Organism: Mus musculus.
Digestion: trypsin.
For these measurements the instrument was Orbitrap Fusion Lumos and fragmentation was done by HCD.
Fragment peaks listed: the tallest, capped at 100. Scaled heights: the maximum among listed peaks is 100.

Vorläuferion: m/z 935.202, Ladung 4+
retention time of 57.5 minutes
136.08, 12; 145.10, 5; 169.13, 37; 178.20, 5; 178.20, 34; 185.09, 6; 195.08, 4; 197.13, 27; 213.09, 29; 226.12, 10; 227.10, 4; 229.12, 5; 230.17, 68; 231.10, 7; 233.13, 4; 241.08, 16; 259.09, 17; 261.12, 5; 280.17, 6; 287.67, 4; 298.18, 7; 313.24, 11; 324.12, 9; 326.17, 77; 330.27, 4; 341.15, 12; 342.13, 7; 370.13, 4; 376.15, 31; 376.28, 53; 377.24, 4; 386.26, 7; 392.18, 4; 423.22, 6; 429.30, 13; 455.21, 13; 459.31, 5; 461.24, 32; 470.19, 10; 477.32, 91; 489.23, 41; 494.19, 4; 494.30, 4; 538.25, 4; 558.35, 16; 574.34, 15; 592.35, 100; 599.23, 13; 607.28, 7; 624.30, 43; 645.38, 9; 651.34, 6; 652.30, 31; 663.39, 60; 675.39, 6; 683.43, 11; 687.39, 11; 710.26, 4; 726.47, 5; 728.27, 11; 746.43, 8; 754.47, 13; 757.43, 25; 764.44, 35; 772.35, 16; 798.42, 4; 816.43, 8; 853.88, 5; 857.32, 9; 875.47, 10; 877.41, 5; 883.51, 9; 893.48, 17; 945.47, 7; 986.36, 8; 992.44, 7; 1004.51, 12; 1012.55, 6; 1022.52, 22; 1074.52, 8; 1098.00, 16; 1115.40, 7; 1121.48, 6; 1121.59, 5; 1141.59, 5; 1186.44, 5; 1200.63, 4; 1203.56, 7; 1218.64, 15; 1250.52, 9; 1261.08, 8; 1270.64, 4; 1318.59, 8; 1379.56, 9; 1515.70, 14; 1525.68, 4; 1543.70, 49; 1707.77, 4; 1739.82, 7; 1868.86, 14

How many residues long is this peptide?
The peptide has 28 residues.

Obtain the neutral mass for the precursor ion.
3736.779 Da, calculated as (m/z − 1.00728) × 4.

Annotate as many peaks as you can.
ion	m/z
y1 +K(tmt)	376.28
y2 +T	477.32
y3 +D	592.35
y4 +A	663.39
y5 +T	764.44
y6 +E	893.48
y7 +E	1022.52
y8 +V	1121.59
y9 +P	1218.64
b2 +YP	261.12
b3 +D	376.15
b4 +L	489.23
b5 +Y	652.30
b7 +PQ	877.41
b8 +D	992.44
b9 +E	1121.48
b10 +E	1250.52
b11 +E	1379.56
b16^2	1098.00
y2-H2O	459.31
y3-H2O	574.34
y3-H2O^2	287.67
y4-H2O	645.38
y5-H2O	746.43
y6-H2O	875.47
y7-H2O	1004.51
y9-H2O	1200.63
a2	233.13
a4	461.24
a5	624.30
PV-CO internal	169.13
PD-CO internal	185.09
PV internal	197.13
PD internal	213.09
PQ internal	226.12
EP internal	227.10
DL internal	229.12
ET internal	231.10
EE-H2O internal	241.08
EE internal	259.09
PDL internal	326.17
PQD internal	341.15
DLY internal	392.18
PVEP internal	423.22
AK(tmt) internal	429.30
EPVE internal	455.21
PQDE internal	470.19
EAK(tmt) internal	558.35
PQDEE internal	599.23
PVEPVE internal	651.34
K(tmt)PVE internal	683.43
EEAK(tmt) internal	687.39
PQDEEE internal	728.27
immonium Y	136.08
cleaved tag	230.17

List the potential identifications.
YPDLYPQDEEEEEEAK(tmt)PVEPVEETADTK(tmt), probability 0.99

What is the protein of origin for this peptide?
Mitochondrial intermembrane space import and assembly protein 40 (Chchd4, Q8VEA4), residues 101 to 128.

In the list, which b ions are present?
b2, b3, b4, b5, b7, b8, b9, b10, b11 and b16.

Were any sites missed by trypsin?
No missed sites.